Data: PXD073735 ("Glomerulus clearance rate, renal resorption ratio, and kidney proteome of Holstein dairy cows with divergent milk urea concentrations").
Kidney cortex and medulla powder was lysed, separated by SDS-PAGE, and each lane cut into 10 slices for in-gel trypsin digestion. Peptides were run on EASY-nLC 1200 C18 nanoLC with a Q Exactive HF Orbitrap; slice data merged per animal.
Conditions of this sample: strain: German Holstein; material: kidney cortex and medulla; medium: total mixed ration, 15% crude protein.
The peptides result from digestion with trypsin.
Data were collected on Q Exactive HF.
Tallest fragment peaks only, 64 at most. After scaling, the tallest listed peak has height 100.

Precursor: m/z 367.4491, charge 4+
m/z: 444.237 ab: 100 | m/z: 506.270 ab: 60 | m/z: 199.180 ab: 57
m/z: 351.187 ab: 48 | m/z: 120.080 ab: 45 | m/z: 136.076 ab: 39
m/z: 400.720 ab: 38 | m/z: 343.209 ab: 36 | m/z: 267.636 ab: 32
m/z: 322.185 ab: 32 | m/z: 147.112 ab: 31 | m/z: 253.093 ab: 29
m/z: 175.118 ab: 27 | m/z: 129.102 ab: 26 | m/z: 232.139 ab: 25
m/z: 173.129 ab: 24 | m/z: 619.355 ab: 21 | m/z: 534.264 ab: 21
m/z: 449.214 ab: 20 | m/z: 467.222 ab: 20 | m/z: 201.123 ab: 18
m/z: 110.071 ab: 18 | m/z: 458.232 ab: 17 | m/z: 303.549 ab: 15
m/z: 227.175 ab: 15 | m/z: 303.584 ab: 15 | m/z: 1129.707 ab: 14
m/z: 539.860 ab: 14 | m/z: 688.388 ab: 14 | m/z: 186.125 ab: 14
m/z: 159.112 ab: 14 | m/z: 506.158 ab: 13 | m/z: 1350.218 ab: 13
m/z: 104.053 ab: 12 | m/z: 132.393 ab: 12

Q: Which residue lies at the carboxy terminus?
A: That is arginine (R).

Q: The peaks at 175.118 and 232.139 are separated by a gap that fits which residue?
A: The gap amounts to 57.021; the matching residue is glycine (G) at residue mass 57.021.

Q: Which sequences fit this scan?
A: DHLTLSVSRPEGR
Chance of being right: 0.99

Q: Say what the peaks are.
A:
m/z 110.071: Imm-H
m/z 175.118: y1
m/z 232.139: y2
m/z 253.093: b2
m/z 343.209: int(VSR)
m/z 351.187: y6^2
m/z 400.720: y7^2
m/z 444.237: y8^2
m/z 449.214: b4-H2O
m/z 458.232: y4
m/z 467.222: b4

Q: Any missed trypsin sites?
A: The peptide contains none.